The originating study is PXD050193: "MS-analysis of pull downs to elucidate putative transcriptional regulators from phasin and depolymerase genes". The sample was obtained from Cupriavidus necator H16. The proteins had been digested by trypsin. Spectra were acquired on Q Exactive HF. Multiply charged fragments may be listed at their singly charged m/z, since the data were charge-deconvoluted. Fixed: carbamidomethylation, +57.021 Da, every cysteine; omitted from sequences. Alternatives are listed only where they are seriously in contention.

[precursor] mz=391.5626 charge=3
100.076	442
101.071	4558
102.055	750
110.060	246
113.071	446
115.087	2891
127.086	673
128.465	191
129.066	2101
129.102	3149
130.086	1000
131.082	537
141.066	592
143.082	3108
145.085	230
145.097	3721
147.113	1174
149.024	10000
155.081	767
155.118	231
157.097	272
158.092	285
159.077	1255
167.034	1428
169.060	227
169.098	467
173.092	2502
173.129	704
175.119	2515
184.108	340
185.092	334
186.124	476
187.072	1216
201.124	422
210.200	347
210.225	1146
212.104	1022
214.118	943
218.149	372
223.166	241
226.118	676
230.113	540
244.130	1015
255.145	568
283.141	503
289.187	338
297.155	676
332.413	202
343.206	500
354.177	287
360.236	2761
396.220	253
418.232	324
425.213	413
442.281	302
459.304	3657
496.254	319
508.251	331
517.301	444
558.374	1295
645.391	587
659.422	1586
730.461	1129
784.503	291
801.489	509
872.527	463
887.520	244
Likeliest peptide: GATAAAATVVGKR 0.99
PTMs: none
Elemental formula: C49H89N17O16
Calculated monoisotopic mass: 1171.6673 Da
Mass error: -1.1 ppm
Backbone bonds with an ion: 10 of 12
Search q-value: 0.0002
Taxon: Cupriavidus necator
Observed mass: 1171.666 Da
Order not fixed by the main ion series: G1-A2, G11-K12
What each peak is: {"a2": 101.071, "y4": 459.304, "y3": 360.236, "y1": 175.119, "b2": 129.066, "y6": 659.422, "y5": 558.374, "y7": 730.461, "b3-H2O": 212.104, "internal-ATA": 244.130, "internal-AAA": 214.118, "internal-ATA-H2O": 226.118, "b3": 230.113, "y8": 801.489, "b4-H2O": 283.141, "y3-NH3": 343.206, "y9": 872.527, "b6-H2O": 425.213, "b7-H2O": 496.254, "y4-NH3": 442.281, "b5-H2O": 354.177, "y1-NH3": 158.092}